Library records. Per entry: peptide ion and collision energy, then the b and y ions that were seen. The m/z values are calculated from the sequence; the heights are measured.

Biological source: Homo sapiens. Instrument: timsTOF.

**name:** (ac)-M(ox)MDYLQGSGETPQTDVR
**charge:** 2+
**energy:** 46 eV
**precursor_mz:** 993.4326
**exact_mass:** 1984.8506
Ion m/z	rel_int	assignment
715.373	999	y(6)
816.421	112	y(7)
945.464	112	y(8)
1002.485	624	y(9)
1089.517	412	y(10)
1146.539	425	y(11)
1274.597	562	y(12)
1387.681	524	y(13)

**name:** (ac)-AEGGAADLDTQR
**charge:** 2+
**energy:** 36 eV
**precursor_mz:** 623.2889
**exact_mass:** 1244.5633
Ion m/z	rel_int	assignment
300.119	661	b(3)
357.140	730	b(4)
404.225	798	y(3)
519.252	401	y(4)
632.336	431	y(5)
747.363	999	y(6)
818.400	465	y(7)
889.437	240	y(8)
946.459	455	y(9)
1003.480	401	y(10)
1132.523	49	y(11)

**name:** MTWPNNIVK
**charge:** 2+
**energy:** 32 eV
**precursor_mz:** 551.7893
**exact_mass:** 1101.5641
Ion m/z	rel_int	assignment
233.095	326	b(2)
359.265	803	y(3)
419.175	174	b(3)
473.308	391	y(4)
587.351	396	y(5)
684.404	999	y(6)
744.313	597	b(6)
870.483	407	y(7)
956.466	418	b(8)
971.531	195	y(8)

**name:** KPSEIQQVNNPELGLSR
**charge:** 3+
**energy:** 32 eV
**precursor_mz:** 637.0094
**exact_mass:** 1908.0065
Ion m/z	rel_int	assignment
386.222	841	y(7)(2+)
442.230	999	b(4)
443.243	605	y(8)(2+)
545.341	946	y(5)
555.314	644	b(5)
683.372	289	b(6)
739.386	644	b(13)(2+)
771.436	683	y(7)
811.431	421	b(7)
910.499	631	b(8)
1024.542	907	b(9)